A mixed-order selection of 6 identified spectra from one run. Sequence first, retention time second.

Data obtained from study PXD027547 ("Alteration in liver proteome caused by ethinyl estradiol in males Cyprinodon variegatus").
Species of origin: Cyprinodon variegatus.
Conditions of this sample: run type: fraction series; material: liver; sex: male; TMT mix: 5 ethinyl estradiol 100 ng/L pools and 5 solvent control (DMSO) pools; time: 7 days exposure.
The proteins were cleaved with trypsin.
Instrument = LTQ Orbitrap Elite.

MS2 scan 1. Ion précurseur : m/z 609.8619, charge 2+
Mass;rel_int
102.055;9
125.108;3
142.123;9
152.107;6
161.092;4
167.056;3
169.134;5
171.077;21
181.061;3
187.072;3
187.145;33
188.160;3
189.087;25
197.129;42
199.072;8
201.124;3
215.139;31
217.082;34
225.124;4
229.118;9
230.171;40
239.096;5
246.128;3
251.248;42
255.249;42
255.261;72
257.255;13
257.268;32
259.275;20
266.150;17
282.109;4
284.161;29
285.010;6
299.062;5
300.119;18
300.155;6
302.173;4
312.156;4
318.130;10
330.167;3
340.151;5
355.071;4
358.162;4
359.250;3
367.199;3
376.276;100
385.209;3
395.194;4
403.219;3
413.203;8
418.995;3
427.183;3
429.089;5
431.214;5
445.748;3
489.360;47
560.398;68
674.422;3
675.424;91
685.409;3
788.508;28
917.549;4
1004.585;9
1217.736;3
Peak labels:
| m/z | ion |
|---|---|
| 376.276 | y_1 |
| 489.360 | y_2 |
| 560.398 | y_3 |
| 675.424 | y_4 |
| 788.508 | y_5 |
| 917.549 | y_6 |
| 1004.585 | y_7 |
| 215.139 | b_2 |
| 302.173 | b_3 |
| 431.214 | b_4 |
| 359.250 | y_1-NH3 |
| 197.129 | b_2-H2O |
| 284.161 | b_3-H2O |
| 413.203 | b_4-H2O |
| 187.145 | a_2 |
| 403.219 | a_4 |
| 161.092 | internal TS-CO |
| 171.077 | internal TS-H2O |
| 187.072 | internal DA |
| 189.087 | internal TS |
| 199.072 | internal SE-H2O |
| 201.124 | internal ID-CO |
| 217.082 | internal SE |
| 229.118 | internal ID |
| 300.119 | internal TSE-H2O |
| 300.155 | internal IDA |
| 312.156 | internal SEI-H2O |
| 318.130 | internal TSE |
| 330.167 | internal SEI |
| 340.151 | internal EID-H2O |
| 358.162 | internal EID |
| 102.055 | Imm-E |
| 230.171 | cleaved tag |
Best match: LTSEIDAIK(tmt), probability 0.99
Elution time: 89.0 minutes

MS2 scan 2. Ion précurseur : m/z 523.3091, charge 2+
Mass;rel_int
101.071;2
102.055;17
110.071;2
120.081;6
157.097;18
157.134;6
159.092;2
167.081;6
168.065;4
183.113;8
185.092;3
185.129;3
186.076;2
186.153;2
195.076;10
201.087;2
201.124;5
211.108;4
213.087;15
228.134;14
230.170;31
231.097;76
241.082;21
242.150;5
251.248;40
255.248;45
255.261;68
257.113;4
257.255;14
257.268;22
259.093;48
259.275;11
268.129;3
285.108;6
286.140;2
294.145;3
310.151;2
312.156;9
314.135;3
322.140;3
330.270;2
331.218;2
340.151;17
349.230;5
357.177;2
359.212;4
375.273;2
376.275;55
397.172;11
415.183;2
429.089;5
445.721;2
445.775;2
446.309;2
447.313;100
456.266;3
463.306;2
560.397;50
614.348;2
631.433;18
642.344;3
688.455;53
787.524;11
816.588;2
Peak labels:
| m/z | ion |
|---|---|
| 376.275 | y_1 |
| 447.313 | y_2 |
| 560.397 | y_3 |
| 631.433 | y_4 |
| 688.455 | y_5 |
| 787.524 | y_6 |
| 259.093 | b_2 |
| 415.183 | b_4 |
| 241.082 | b_2-H2O |
| 340.151 | b_3-H2O |
| 397.172 | b_4-H2O |
| 102.055 | a_1 |
| 231.097 | a_2 |
| 157.097 | internal VG |
| 157.134 | internal AL-CO |
| 185.129 | internal AL |
| 228.134 | internal VGA |
| 242.150 | internal GAL |
| 268.129 | internal EVG-H2O |
| 286.140 | internal EVG |
| 357.177 | internal EVGA |
| 230.170 | cleaved tag |
Best match: EEVGALAK(tmt), probability 0.99
Elution time: 66.5 minutes

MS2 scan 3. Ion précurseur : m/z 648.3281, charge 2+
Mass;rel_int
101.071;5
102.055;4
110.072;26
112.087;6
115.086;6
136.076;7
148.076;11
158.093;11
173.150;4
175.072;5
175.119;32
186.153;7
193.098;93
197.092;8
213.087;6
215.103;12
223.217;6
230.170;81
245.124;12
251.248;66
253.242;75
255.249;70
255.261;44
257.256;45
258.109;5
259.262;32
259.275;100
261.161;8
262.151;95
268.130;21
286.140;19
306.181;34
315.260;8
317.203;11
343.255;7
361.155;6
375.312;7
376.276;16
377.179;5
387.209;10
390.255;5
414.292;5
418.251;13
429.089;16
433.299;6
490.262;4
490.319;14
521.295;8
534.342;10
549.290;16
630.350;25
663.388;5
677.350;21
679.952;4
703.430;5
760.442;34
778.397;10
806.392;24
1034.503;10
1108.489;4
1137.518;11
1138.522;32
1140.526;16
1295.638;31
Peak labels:
| m/z | ion |
|---|---|
| 175.119 | y_1 |
| 262.151 | y_2 |
| 377.179 | y_3 |
| 490.262 | y_4 |
| 317.203 | b_1 |
| 418.251 | b_2 |
| 549.290 | b_3 |
| 677.350 | b_4 |
| 806.392 | b_5 |
| 1034.503 | b_7 |
| 158.093 | y_1-NH3 |
| 245.124 | y_2-NH3 |
| 390.255 | a_2 |
| 521.295 | a_3 |
| 778.397 | a_5 |
| 101.071 | Imm-Q |
| 102.055 | Imm-E |
| 112.087 | Imm-R-NH3 |
| 230.170 | cleaved tag |
Best match: (tmt)-STMQELN(deam)SR, probability 0.99
Elution time: 67.9 minutes

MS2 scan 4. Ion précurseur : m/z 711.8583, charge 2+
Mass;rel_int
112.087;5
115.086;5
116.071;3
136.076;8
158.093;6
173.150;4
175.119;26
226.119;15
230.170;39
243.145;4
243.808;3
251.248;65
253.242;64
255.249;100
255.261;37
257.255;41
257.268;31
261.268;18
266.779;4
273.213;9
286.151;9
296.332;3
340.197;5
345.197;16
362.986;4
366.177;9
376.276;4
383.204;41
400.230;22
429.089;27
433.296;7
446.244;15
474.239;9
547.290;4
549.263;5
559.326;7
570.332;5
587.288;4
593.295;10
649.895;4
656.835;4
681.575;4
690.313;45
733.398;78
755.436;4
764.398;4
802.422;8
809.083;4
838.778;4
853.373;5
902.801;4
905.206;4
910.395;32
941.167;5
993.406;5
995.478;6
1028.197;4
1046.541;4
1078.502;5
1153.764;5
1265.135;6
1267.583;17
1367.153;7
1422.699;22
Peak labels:
| m/z | ion |
|---|---|
| 175.119 | y_1 |
| 400.230 | y_3 |
| 570.332 | y_5 |
| 733.398 | y_6 |
| 1078.502 | y_9 |
| 345.197 | b_1 |
| 474.239 | b_2 |
| 690.313 | b_4 |
| 853.373 | b_5 |
| 910.395 | b_6 |
| 158.093 | y_1-NH3 |
| 286.151 | y_2-NH3 |
| 383.204 | y_3-NH3 |
| 446.244 | a_2 |
| 547.290 | a_3 |
| 1422.699 | p |
| 112.087 | Imm-R-NH3 |
| 136.076 | Imm-Y |
| 230.170 | cleaved tag |
Best match: (tmt)-DETN(deam)YGIPQR, probability 0.99
Elution time: 78.9 minutes

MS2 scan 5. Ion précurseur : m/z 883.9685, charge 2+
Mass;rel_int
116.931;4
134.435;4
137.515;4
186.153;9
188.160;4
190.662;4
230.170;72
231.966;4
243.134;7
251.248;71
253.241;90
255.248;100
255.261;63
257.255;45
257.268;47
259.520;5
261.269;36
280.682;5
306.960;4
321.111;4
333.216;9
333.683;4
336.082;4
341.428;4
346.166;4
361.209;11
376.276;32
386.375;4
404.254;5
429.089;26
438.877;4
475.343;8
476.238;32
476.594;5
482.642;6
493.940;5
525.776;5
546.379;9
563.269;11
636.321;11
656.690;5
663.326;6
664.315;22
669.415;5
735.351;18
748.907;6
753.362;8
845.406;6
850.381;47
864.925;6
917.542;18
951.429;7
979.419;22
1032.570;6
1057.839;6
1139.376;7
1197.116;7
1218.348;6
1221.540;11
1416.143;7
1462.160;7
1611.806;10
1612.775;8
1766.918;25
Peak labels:
| m/z | ion |
|---|---|
| 376.276 | y_1 |
| 475.343 | y_2 |
| 546.379 | y_3 |
| 917.542 | y_6 |
| 1032.570 | y_7 |
| 361.209 | b_1 |
| 476.238 | b_2 |
| 563.269 | b_3 |
| 664.315 | b_4 |
| 735.351 | b_5 |
| 850.381 | b_6 |
| 979.419 | b_7 |
| 1221.540 | b_9 |
| 333.216 | a_1 |
| 636.321 | a_4 |
| 951.429 | a_7 |
| 1766.918 | p |
| 230.170 | cleaved tag |
Best match: (tmt)-MDSTAN(deam)EIEAVK(tmt), probability 0.99
Elution time: 101.7 minutes

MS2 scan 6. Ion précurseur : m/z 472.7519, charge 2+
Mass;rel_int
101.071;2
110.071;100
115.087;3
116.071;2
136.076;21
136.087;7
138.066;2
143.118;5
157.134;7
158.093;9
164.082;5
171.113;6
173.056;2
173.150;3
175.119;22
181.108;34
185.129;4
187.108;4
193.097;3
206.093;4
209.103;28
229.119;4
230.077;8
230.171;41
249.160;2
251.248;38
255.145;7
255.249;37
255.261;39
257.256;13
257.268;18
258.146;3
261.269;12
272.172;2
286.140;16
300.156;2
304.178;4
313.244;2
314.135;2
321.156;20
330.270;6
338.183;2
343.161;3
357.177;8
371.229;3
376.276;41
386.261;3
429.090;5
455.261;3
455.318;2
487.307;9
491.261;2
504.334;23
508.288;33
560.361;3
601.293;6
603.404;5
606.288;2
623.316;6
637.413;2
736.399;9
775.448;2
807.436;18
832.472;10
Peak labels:
| m/z | ion |
|---|---|
| 175.119 | y_1 |
| 338.183 | y_2 |
| 508.288 | y_4 |
| 623.316 | y_5 |
| 736.399 | y_6 |
| 807.436 | y_7 |
| 209.103 | b_2 |
| 158.093 | y_1-NH3 |
| 321.156 | y_2-NH3 |
| 491.261 | y_4-NH3 |
| 606.288 | y_5-NH3 |
| 304.178 | b_3-H2O |
| 181.108 | a_2 |
| 143.118 | internal GL-CO |
| 157.134 | internal AI-CO |
| 171.113 | internal GL |
| 173.056 | internal DG |
| 185.129 | internal AI |
| 229.119 | internal ID |
| 286.140 | internal IDG |
| 300.156 | internal AID |
| 357.177 | internal AIDG |
| 110.071 | Imm-H |
| 136.076 | Imm-Y |
Best match: HAIDGLYR, probability 0.99
Elution time: 45.7 minutes